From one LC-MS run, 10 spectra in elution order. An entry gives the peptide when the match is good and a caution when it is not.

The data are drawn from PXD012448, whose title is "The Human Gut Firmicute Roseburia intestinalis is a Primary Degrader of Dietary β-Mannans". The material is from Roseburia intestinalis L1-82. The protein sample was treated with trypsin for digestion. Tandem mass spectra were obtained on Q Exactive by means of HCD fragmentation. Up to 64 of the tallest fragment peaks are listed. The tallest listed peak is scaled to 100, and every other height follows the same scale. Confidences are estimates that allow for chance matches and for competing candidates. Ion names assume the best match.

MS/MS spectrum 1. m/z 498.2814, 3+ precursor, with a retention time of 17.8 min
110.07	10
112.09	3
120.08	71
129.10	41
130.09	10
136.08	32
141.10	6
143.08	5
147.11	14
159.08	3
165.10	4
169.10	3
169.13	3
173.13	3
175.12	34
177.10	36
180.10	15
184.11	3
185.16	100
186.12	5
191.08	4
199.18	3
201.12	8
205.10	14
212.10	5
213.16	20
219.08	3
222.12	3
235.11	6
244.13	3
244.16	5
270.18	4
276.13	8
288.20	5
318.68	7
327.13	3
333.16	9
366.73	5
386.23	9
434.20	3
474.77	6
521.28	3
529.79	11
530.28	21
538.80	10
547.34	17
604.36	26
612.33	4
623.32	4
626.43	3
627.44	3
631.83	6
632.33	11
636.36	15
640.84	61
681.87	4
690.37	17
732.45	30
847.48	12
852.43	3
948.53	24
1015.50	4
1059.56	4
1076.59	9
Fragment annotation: 175.12 y1 | 604.36 y4 | 732.45 y5 | 366.73 y5²⁺ | 847.48 y6 | 948.53 y7 | 474.77 y7²⁺ | 1076.59 y8 | 538.80 y8²⁺ | 612.33 y9²⁺ | 640.84 y10²⁺ | 690.37 y11²⁺ | 213.16 b2 | 270.18 b3 | 1059.56 y8-NH3 | 529.79 y8-H2O²⁺ | 530.28 y8-NH3²⁺ | 631.83 y10-H2O²⁺ | 632.33 y10-NH3²⁺ | 681.87 y11-NH3²⁺ | 185.16 a2 | 177.10 int(GF-CO) | 205.10 int(GF) | 244.13 int(DK) | 276.13 int(FQ) | 333.16 int(GFQ) | 434.20 int(GFQT) | 112.09 imm(R-NH3) | 120.08 imm(F)
Leading candidate: IVGFQTDKPFK(cam)R, probability 35%; IVGFQTDK(cam)PFKR, probability 35%
Localization is not certain.

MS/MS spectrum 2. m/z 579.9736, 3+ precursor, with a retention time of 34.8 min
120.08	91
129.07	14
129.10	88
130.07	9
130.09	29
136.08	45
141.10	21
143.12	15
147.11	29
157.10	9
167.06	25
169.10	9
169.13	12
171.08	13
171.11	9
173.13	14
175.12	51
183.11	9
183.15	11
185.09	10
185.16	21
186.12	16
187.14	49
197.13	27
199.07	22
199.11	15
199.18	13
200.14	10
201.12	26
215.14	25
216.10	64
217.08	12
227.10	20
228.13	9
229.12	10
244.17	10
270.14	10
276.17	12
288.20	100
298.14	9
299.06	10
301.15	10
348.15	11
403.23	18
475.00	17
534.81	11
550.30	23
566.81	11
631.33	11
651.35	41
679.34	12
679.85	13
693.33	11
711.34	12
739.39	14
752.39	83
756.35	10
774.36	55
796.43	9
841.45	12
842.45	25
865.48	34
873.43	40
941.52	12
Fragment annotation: 175.12 y1 | 288.20 y2 | 403.23 y3 | 550.30 y4 | 651.35 y5 | 752.39 y6 | 865.48 y7 | 301.15 b2 | 774.36 b7 | 873.43 b8 | 756.35 b7-H2O | 120.08 imm(F)
Leading candidate: K(cam)DTVGSEVITTFDLR, probability 55%; (cam)-KDTVGSEVITTFDLR, probability 15%
Localization is not certain.

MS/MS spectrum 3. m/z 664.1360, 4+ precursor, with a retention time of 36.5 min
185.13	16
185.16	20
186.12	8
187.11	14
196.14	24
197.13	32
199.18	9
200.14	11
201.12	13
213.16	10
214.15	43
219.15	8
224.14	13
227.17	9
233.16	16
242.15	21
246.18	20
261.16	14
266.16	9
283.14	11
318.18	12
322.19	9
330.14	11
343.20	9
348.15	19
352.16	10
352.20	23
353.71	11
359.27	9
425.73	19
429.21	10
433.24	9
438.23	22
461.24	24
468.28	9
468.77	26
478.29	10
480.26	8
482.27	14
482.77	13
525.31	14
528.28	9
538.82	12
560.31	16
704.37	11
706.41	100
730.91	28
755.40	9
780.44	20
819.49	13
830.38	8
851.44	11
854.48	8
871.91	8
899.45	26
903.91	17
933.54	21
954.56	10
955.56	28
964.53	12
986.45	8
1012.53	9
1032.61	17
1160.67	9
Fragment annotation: 246.18 y2 | 359.27 y3 | 706.41 y6 | 353.71 y6²⁺ | 819.49 y7 | 933.54 y8 | 1032.61 y9 | 1160.67 y10 | 730.91 y13²⁺ | 780.44 y14²⁺ | 242.15 b2 | 224.14 b2-H2O | 438.23 b4-H2O | 704.37 b6-NH3 | 352.20 b6-H2O²⁺ | 851.44 b7-NH3 | 425.73 b7-H2O²⁺ | 964.53 b8-NH3 | 482.27 b8-H2O²⁺ | 482.77 b8-NH3²⁺ | 538.82 b9-H2O²⁺ | 214.15 a2 | 185.16 int(IV-CO) | 186.12 int(GK) | 199.18 int(IL-CO) | 213.16 int(IV) | 227.17 int(IL) | 233.16 int(FI-CO) | 261.16 int(FI) | 266.16 int(HK) | 330.14 int(PSY-H2O) | 348.15 int(PSY) | 352.16 int(VDH) | 429.21 int(N(deam)GKQ) | 461.24 int(IPSY) | 480.26 int(VDHK) | 560.31 int(PSYLV)
Leading candidate: QIVDHKFILVN(deam)GKQVNIPSYLVK, probability 85%
Modifications: deamidation on N11; Source protein: Small ribosomal subunit protein uS4 (rpsD, C7GCX6); Position in protein: 107-129

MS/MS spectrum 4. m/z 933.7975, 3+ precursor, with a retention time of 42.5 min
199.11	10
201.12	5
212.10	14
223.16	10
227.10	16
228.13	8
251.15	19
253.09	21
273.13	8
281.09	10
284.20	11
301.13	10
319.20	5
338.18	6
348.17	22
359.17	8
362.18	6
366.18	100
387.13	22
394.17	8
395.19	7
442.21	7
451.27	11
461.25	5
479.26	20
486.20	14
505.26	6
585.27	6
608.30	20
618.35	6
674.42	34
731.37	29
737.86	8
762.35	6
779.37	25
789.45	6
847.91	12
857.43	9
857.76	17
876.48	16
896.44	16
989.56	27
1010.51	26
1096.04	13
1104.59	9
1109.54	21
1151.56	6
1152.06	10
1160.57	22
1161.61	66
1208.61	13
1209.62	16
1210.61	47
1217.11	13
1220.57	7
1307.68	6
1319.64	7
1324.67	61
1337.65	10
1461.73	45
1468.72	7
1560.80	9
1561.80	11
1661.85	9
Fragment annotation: 674.42 y6 | 789.45 y7 | 876.48 y8 | 989.56 y9 | 1104.59 y10 | 1161.61 y11 | 1324.67 y12 | 1461.73 y13 | 731.37 y13²⁺ | 1560.80 y14 | 1661.85 y15 | 1010.51 y18²⁺ | 1096.04 y20²⁺ | 1160.57 y21²⁺ | 1217.11 y22²⁺ | 857.43 y23³⁺ | 366.18 b3 | 479.26 b4 | 608.30 b5 | 779.37 b7 | 1337.65 b12 | 737.86 b13²⁺ | 1151.56 y21-H2O²⁺ | 1152.06 y21-NH3²⁺ | 348.17 b3-H2O | 461.25 b4-H2O | 762.35 b7-NH3 | 1220.57 b11-H2O | 1319.64 b12-H2O | 201.12 a2 | 338.18 a3 | 451.27 a4 | 212.10 int(NP) | 223.16 int(HL-CO) | 251.15 int(HL) | 253.09 int(DH) | 273.13 int(HY-CO) | 301.13 int(HY) | 359.17 int(PNF) | 857.76 y23³⁺+i | 1561.80 y14+i
Leading candidate: IDHLEGNPNFTVHYGDLSDSLSLVR with an M+1 precursor, probability 99%
Modifications: none; Source protein: GDP-mannose 4,6-dehydratase (gmd, C7G787); Position in protein: 44-68

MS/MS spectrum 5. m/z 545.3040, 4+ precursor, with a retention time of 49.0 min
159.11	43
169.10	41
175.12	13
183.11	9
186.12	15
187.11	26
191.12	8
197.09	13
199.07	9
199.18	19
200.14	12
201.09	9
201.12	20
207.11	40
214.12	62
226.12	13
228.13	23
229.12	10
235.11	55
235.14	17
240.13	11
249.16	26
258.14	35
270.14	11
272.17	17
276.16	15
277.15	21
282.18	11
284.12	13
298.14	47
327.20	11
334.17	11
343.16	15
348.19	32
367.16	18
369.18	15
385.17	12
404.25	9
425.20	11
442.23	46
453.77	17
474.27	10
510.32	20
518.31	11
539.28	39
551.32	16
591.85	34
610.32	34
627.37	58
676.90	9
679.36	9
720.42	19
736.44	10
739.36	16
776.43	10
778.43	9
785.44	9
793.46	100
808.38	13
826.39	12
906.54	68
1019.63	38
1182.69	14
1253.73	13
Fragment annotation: 276.16 y2 | 404.25 y3 | 551.32 y4 | 736.44 y5 | 793.46 y6 | 906.54 y7 | 453.77 y7²⁺ | 1019.63 y8 | 510.32 y8²⁺ | 1182.69 y9 | 591.85 y9²⁺ | 1253.73 y10 | 627.37 y10²⁺ | 676.90 y11²⁺ | 720.42 y12²⁺ | 214.12 b2 | 327.20 b3 | 442.23 b4 | 539.28 b5 | 610.32 b6 | 739.36 b7 | 826.39 b8 | 258.14 y2-H2O | 776.43 y6-NH3 | 197.09 b2-NH3 | 425.20 b4-NH3 | 808.38 b8-H2O | 186.12 a2 | 159.11 int(SV-CO) | 169.10 int(PA) | 187.11 int(SV) | 200.14 int(NL-CO) | 201.09 int(AE) | 201.12 int(LD-CO) | 207.11 int(AY-CO) | 228.13 int(NL) | 229.12 int(LD) | 235.11 int(AY) | 249.16 int(YL-CO) | 277.15 int(YL) | 284.12 int(DPA) | 298.14 int(PAE) | 334.17 int(VAY) | 343.16 int(NLD) | 348.19 int(AYL) | 385.17 int(PAES) | 518.31 int(GK(cam)FK)
Leading candidate: VNLDPAESVAYLIGK(cam)FKEK, probability 90%
Modifications: carbamidomethylation on K15; Source protein: Electron transfer flavoprotein small subunit (carD, C7G574); Position in protein: 239-257

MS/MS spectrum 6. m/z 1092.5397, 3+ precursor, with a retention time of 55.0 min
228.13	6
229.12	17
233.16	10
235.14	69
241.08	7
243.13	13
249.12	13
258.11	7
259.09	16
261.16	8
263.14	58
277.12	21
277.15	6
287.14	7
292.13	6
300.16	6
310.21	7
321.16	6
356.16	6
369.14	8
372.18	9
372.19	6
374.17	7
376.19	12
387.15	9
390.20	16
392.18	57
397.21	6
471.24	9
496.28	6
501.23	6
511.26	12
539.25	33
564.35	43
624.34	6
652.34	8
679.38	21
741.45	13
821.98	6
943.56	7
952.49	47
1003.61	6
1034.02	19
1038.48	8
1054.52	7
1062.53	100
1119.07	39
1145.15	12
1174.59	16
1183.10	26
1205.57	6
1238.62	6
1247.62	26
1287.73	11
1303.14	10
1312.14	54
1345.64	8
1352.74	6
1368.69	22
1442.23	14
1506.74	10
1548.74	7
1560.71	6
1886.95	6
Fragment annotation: 564.35 y4 | 679.38 y5 | 952.49 y17²⁺ | 1034.02 y18²⁺ | 1062.53 y19²⁺ | 1119.07 y20²⁺ | 1183.10 y21²⁺ | 1247.62 y22²⁺ | 1312.14 y23²⁺ | 1368.69 y24²⁺ | 1442.23 y25²⁺ | 1506.74 y26²⁺ | 263.14 b2 | 392.18 b3 | 539.25 b4 | 652.34 b5 | 1038.48 b8 | 321.16 y2-NH3 | 1345.64 y12-NH3 | 1886.95 y17-NH3 | 1174.59 y21-NH3²⁺ | 1238.62 y22-H2O²⁺ | 1303.14 y23-H2O²⁺ | 374.17 b3-H2O | 235.14 a2 | 511.26 a4 | 624.34 a5 | 229.12 int(VE) | 233.16 int(FI-CO) | 241.08 int(EE-H2O) | 243.13 int(IE) | 249.12 int(EF-CO) | 258.11 int(EQ) | 259.09 int(EE) | 261.16 int(FI) | 277.12 int(EF) | 277.15 int(IY) | 369.14 int(EEQ-H2O) | 372.18 int(IEE) | 372.19 int(EFI-H2O) | 376.19 int(VEF) | 387.15 int(EEQ) | 390.20 int(EFI)
Leading candidate: YVEFIEEQIGYPITMVSNGPGRDDIIYR with an M+1 precursor, probability 90%
Modifications: none; Source protein: Adenylosuccinate synthetase (purA, C7G7Z6); Position in protein: 397-424

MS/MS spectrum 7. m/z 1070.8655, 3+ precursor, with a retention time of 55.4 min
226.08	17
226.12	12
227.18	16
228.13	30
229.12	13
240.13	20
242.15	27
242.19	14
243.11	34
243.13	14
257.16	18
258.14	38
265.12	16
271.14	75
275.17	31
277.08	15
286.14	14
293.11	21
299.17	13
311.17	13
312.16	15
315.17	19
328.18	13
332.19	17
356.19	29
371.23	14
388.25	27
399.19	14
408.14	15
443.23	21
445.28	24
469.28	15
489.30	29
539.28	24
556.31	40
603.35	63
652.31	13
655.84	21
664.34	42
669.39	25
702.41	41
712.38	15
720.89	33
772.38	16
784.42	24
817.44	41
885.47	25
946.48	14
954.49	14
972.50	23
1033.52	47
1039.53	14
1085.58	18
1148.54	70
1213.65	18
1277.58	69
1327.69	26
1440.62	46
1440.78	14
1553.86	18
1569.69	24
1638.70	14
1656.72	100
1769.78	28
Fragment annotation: 275.17 y2 | 388.25 y3 | 489.30 y4 | 603.35 y5 | 702.41 y6 | 817.44 y7 | 946.48 y8 | 1033.52 y9 | 1148.54 y10 | 1277.58 y11 | 1569.69 y13 | 1656.72 y14 | 242.19 b2 | 371.23 b3 | 556.31 b5 | 669.39 b6 | 784.42 b7 | 885.47 b8 | 972.50 b9 | 1085.58 b10 | 1213.65 b11 | 1327.69 b12 | 664.34 b12²⁺ | 1440.78 b13 | 720.89 b13²⁺ | 1553.86 b14 | 257.16 y2-H2O | 258.14 y2-NH3 | 1638.70 y14-H2O | 539.28 b5-NH3 | 954.49 b9-H2O | 655.84 b12-NH3²⁺ | 712.38 b13-NH3²⁺ | 227.18 int(LI) | 228.13 int(NL) | 229.12 int(LD) | 242.15 int(IQ) | 243.11 int(QN) | 265.12 int(EY-CO) | 293.11 int(EY) | 299.17 int(NAL) | 315.17 int(VNT) | 356.19 int(IQN) | 408.14 int(YED) | 443.23 int(KENA) | 469.28 int(IQNL)
Leading candidate: IKENALDTSIQNLISEYEDSEDVNTLQK with an M+1 precursor, probability 99%
Modifications: none; Source protein: SH3 domain protein (RIL182_01722, C7GCC0); Position in protein: 201-228

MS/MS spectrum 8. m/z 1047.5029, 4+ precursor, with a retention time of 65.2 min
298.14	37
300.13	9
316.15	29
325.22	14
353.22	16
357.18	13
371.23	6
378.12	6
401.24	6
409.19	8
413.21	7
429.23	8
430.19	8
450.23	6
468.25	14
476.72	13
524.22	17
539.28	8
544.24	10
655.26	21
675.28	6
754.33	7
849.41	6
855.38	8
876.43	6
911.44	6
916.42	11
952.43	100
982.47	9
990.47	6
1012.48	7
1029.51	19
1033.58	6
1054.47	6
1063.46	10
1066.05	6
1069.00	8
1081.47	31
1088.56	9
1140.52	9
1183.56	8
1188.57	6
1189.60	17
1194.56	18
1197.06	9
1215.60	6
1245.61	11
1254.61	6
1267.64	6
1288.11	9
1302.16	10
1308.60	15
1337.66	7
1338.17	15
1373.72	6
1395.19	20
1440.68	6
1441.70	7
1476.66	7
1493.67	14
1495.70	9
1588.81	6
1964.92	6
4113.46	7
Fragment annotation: 409.19 y3 | 524.22 y4 | 655.26 y5 | 754.33 y6 | 855.38 y7 | 952.43 y8 | 476.72 y8²⁺ | 1081.47 y9 | 1194.56 y10 | 1308.60 y11 | 1493.67 y13 | 316.15 b3 | 429.23 b4 | 916.42 b8 | 1029.51 b9 | 982.47 b17²⁺ | 1140.52 b21²⁺ | 1197.06 b22²⁺ | 1063.46 y9-H2O | 1476.66 y13-NH3 | 298.14 b3-H2O | 1012.48 b9-NH3 | 1288.11 b24-H2O²⁺ | 401.24 a4 | 300.13 int(GQN) | 353.22 int(KEI-H2O) | 357.18 int(NLE) | 371.23 int(KEI) | 378.12 int(MDM) | 413.21 int(GQNL) | 544.24 int(PTVMD) | 675.28 int(PTVMDM)
Leading candidate: DTVIDDKEIKQDDFMGIGDSGILSVGQNLEPTVMDMMK with an M+2 precursor, probability 90%
Modifications: none; Source protein: DAK2 domain fusion protein YloV (RIL182_01854, C7G7M6); Position in protein: 472-509

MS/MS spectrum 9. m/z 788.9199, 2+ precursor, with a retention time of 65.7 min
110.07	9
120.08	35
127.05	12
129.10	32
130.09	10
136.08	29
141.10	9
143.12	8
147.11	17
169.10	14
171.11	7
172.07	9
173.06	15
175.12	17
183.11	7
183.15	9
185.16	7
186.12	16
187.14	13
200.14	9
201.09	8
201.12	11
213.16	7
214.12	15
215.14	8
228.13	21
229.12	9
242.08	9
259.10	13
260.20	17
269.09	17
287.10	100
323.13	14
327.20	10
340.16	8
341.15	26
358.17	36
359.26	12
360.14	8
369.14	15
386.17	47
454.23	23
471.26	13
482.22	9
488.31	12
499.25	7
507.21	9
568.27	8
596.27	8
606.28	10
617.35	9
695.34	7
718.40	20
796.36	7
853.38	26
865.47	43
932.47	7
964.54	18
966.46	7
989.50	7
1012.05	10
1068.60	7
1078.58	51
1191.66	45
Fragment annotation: 147.11 y1 | 260.20 y2 | 359.26 y3 | 488.31 y4 | 617.35 y5 | 718.40 y6 | 865.47 y7 | 964.54 y8 | 1078.58 y9 | 1191.66 y10 | 173.06 b2 | 287.10 b3 | 386.17 b4 | 499.25 b5 | 129.10 y1-H2O | 130.09 y1-NH3 | 269.09 b3-H2O | 369.14 b4-NH3 | 482.22 b5-NH3 | 596.27 b6-NH3 | 695.34 b7-NH3 | 259.10 a3 | 358.17 a4 | 471.26 a5 | 172.07 int(GN) | 185.16 int(VL-CO) | 186.12 int(NV-CO) | 200.14 int(LN-CO) | 201.12 int(EV-CO) | 213.16 int(VL) | 214.12 int(NV) | 228.13 int(LN) | 229.12 int(EV) | 327.20 int(NVL) | 360.14 int(TEE) | 507.21 int(FTEE) | 120.08 imm(F)
Leading candidate: N(deam)GNVLNVFTEEVLK, probability 70%; NGN(deam)VLNVFTEEVLK, probability 25%
Localization is not certain.

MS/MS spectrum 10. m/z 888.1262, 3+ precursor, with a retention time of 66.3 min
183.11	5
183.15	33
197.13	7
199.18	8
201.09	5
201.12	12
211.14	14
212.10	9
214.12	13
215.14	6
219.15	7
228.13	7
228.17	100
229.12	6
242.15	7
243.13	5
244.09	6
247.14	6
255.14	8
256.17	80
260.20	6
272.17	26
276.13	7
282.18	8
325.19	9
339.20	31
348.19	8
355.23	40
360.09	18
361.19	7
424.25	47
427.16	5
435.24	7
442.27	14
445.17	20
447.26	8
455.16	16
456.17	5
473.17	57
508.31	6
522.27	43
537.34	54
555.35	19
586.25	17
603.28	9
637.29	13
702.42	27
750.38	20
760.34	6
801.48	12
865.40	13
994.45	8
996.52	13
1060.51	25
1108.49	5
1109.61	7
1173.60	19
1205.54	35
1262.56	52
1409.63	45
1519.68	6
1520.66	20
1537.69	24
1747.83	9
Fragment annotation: 272.17 y2 | 435.24 y3 | 522.27 y4 | 637.29 y5 | 750.38 y6 | 865.40 y7 | 994.45 y8 | 1108.49 y9 | 1205.54 y10 | 603.28 y10²⁺ | 1262.56 y11 | 1409.63 y12 | 1537.69 y13 | 1747.83 y15 | 256.17 b2 | 355.23 b3 | 442.27 b4 | 555.35 b5 | 702.42 b6 | 801.48 b7 | 255.14 y2-NH3 | 1519.68 y13-H2O | 1520.66 y13-NH3 | 760.34 y13-H2O²⁺ | 424.25 b4-H2O | 537.34 b5-H2O | 228.17 a2 | 183.11 int(SI-H2O) | 183.15 int(PI-CO) | 201.12 int(SI) | 211.14 int(PI) | 212.10 int(NP) | 214.12 int(VN) | 219.15 int(FV-CO) | 229.12 int(DL) | 242.15 int(IQ) | 244.09 int(NE) | 247.14 int(FV) | 276.13 int(QF) | 325.19 int(NPI) | 339.20 int(PIQ) | 348.19 int(SIF) | 361.19 int(FVN) | 447.26 int(VSIF) | 456.17 int(PNED)
Leading candidate: (cam)-VVVSIFVNPIQFGPNEDLDSYPR, probability 75%